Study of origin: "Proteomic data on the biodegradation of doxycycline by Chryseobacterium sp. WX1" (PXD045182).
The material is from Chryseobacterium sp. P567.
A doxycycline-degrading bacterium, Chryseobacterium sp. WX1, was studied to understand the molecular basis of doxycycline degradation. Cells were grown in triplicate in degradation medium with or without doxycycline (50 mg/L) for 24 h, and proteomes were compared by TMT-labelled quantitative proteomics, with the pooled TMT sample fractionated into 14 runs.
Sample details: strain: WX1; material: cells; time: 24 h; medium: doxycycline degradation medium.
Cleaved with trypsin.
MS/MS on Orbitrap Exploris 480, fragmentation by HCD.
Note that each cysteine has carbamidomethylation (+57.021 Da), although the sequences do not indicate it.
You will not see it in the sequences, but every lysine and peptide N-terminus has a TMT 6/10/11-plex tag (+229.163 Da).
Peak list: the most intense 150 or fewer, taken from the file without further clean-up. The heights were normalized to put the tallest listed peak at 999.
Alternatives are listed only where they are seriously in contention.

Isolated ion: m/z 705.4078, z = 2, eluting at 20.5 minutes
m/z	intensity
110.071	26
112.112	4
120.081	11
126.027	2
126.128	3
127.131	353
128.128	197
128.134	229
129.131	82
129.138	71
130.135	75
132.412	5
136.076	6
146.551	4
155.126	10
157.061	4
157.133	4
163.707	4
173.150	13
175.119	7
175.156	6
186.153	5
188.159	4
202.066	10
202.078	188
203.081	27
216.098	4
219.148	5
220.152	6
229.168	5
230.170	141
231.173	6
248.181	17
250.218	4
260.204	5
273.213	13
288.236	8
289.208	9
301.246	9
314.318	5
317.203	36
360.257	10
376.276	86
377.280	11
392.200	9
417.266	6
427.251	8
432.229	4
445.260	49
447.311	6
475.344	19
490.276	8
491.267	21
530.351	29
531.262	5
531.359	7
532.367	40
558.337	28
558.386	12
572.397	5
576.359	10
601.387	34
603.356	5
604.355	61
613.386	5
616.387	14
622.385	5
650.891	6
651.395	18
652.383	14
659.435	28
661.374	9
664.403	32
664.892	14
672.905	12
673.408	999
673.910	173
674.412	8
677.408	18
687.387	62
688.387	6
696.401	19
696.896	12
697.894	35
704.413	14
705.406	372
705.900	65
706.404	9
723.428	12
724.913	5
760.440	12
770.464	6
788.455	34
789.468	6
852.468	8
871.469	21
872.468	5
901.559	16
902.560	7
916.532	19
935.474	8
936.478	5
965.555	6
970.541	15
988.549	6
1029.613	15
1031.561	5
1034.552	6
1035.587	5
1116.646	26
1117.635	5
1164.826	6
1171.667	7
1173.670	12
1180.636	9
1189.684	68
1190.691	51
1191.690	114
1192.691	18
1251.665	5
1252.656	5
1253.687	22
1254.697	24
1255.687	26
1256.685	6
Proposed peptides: {"SQIETM(+15.99)VK": "90%"}
Chemical formula: C55[13C]8H110N12[15N]2O19S; Calculated mass: 1408.8001 Da; Matched intensity: 68%; Bonds covered: 7 of 7; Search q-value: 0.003; Precursor neutral mass: 1408.801 Da; Termini: one end was not made by the enzyme
Fragment ions: tag reporter at 126.128; tag reporter at 127.131; tag reporter at 128.128; tag reporter at 128.134; tag reporter at 129.131; tag reporter at 129.138; tag reporter at 130.135; intact tag at 230.170; intact tag iso1 at 231.173; a1 at 289.208; b1 at 317.203; y1 at 376.276; y1 iso1 at 377.280; a2 at 417.266; b2-H2O at 427.251; b2 at 445.260; y2 at 475.344; a3 at 530.351; a3 iso1 at 531.359; y3-CH4SO at 558.386; y3 at 622.385; parent-CH4SO^2 at 673.408; parent-CH4SO^2 iso1 at 673.910; parent-CH4SO^2 iso2 at 674.412; b4 at 687.387; b4 iso1 at 688.387; parent-H2O^2 at 696.401; parent^2 at 705.406; y4 at 723.428; y5 at 852.468; b6-CH4SO at 871.469; b6-CH4SO iso1 at 872.468; y6-CH4SO at 901.559; y6-CH4SO iso1 at 902.560; b6 at 935.474; b6 iso1 at 936.478; y6 at 965.555; b7-CH4SO at 970.541; y7-CH4SO at 1029.613